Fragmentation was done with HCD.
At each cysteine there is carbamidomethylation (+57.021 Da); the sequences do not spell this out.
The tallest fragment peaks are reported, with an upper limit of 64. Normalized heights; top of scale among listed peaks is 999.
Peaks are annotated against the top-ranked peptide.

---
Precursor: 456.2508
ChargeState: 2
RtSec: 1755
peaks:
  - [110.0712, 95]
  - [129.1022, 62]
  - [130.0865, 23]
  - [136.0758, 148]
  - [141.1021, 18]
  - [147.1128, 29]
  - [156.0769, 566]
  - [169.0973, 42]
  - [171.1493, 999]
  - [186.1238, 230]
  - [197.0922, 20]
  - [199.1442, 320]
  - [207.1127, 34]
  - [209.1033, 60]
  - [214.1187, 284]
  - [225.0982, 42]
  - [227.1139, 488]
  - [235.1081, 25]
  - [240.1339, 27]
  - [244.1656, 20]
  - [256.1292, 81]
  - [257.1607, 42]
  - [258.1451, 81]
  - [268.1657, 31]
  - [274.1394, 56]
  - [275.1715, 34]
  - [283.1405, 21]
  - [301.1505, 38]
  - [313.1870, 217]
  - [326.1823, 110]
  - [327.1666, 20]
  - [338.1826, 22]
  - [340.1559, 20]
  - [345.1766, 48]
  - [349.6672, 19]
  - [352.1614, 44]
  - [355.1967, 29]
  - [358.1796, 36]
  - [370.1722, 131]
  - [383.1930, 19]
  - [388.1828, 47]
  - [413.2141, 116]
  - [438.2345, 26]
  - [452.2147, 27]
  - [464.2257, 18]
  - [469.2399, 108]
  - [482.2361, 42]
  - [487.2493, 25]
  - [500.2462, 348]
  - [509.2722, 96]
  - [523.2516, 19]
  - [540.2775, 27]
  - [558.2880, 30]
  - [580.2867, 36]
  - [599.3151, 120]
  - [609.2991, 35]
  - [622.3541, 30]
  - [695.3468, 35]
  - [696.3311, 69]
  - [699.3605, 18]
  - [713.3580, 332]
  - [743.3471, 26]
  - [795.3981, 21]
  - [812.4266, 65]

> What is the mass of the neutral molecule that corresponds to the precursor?
Result 910.487 Da; calc: (m/z − 1.00728) × 2.

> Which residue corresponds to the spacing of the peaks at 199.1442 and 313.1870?
Gap 114.0428: asparagine (N), residue mass 114.0429.

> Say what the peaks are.
y1: 156.0769
y2: 227.1139
y3: 326.1823
y4: 413.2141
y4++: 207.1127
y5: 500.2462
y6: 599.3151
y7: 713.3580
y8: 812.4266
b2: 199.1442
b3: 313.1870
y2-H2O: 209.1033
y5-H2O: 482.2361
y7-H2O: 695.3468
y7-NH3: 696.3311
y8-NH3: 795.3981
a2: 171.1493
int(VN-CO): 186.1238
int(VN): 214.1187
int(SVA-H2O): 240.1339
int(VSS-H2O): 256.1292
int(SVA): 258.1451
int(VSS): 274.1394
int(NVS-H2O): 283.1405
int(NVS): 301.1505
int(SSVA): 345.1766
int(NVSS): 388.1828
imm H: 110.0712

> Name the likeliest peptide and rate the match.
VVNVSSVAH
Probability: 0.99
Also possible: none

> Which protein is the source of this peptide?
Retinol dehydrogenase 12 (RDH12, Q96NR8), residues 170 to 178.